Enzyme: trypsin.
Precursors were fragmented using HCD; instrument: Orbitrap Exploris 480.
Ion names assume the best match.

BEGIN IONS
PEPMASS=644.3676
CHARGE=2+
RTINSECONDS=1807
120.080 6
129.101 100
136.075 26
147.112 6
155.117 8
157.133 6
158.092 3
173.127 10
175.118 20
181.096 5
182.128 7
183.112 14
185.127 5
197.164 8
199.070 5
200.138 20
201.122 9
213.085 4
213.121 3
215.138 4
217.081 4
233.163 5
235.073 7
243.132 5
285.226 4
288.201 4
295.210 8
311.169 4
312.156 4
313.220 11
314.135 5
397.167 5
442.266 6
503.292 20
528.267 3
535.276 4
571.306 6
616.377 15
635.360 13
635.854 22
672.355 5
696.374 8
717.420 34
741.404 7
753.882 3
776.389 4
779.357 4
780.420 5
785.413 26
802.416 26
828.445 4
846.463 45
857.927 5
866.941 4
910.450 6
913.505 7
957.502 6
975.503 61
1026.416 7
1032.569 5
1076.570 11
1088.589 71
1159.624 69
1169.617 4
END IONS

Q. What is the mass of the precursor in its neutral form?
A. That works out to 1286.721 Da: (m/z − 1.00728) × 2.

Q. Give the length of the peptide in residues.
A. 11 residues in total.

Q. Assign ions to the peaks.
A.
- 157.133: internal-AL-CO
- 158.092: y1-NH3+
- 173.127: internal-IS-CO
- 175.118: y1+
- 182.128: b2-H2O+
- 183.112: b2-NH3+
- 185.127: internal-AL
- 200.138: b2+
- 201.122: internal-IS
- 215.138: internal-TI
- 243.132: internal-LE
- 285.226: a3+
- 288.201: y2+
- 295.210: b3-H2O+
- 313.220: b3+
- 442.266: b4+
- 503.292: y4+
- 571.306: b5+
- 616.377: y5+
- 635.360: precursor-H2O++
- 635.854: precursor-NH3++
- 672.355: b6+
- 717.420: y6+
- 828.445: y7-H2O+
- 846.463: y7+
- 957.502: y8-H2O+
- 975.503: y8+
- 1088.589: y9+
- 1159.624: y10+

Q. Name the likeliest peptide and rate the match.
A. KALEETISQLR
P(correct): 0.99

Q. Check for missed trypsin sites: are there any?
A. Cleavage was missed after K1, for a total of 1.

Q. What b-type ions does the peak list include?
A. b2, b3, b4, b5 and b6.

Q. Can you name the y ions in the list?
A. y1, y2, y4, y5, y6, y7, y8, y9 and y10.